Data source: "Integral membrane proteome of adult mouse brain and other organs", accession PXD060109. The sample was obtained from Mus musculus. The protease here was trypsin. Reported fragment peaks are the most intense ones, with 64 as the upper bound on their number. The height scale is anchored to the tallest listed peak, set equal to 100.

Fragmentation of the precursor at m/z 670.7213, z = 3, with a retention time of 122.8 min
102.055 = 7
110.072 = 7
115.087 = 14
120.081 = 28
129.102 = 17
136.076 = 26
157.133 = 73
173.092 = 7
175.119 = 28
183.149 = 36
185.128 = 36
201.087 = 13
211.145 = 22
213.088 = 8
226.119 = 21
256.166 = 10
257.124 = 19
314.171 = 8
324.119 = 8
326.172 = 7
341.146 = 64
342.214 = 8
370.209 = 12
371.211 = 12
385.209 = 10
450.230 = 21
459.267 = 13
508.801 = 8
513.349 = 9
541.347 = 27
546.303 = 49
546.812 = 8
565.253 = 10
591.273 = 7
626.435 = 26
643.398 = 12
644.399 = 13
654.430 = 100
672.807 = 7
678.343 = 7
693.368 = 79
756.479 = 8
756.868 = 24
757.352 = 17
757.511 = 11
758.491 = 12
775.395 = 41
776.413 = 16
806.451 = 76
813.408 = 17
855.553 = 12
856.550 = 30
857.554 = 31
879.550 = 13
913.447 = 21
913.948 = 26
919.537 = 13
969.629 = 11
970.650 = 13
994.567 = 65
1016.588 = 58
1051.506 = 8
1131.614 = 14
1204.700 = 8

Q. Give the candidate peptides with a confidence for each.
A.
  GRLTIIPQDPILFSGNLR | 0.99

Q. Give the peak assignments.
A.
ion	m/z
b6	654.430
y6	693.368
y7	806.451
b9	994.567
PQD internal	341.146
y9	1016.588
y5	546.303
IP-28 internal	183.149
y1	175.119
immonium F	120.081
b5	541.347
a6	626.435
IP internal	211.145
PQ internal	226.119
y10	1131.614
y4	459.267
y8	919.537
a5	513.349
DP internal	213.088
b11	1204.700
y9^2	508.801
DPI internal	326.172

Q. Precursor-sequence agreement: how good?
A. The calculated m/z is 670.7213, so the error is -0.1 ppm.

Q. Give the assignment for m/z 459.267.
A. m/z 459.267, ion y4, the last 4 residues (GNLR), charge 1+.